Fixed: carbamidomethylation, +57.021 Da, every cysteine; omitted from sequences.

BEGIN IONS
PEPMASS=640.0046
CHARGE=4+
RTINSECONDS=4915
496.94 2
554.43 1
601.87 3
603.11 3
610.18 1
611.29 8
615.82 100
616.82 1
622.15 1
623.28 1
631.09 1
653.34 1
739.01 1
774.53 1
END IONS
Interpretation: FGIHVYQFPECDS[Phospho]DEDEDFK
Reliability: about even, 50%
Could also be: FGIHVY[Phospho]QFPECDSDEDEDFK, less likely, 10%
Neutral mass: 2555.989 Da
Fragment ions, assuming the first: 496.94: b_8^2, 615.82: precursor-H3PO4^4

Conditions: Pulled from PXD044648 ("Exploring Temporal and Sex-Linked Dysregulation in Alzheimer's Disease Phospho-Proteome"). Sample from Mus musculus. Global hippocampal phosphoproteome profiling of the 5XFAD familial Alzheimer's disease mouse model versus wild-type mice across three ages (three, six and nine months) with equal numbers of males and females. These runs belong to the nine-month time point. Proteolysis was carried out with trypsin. Mass spectrometer LTQ Orbitrap Elite, fragmentation CID. Fragments were measured at unit resolution, so match them within 0.5 m/z.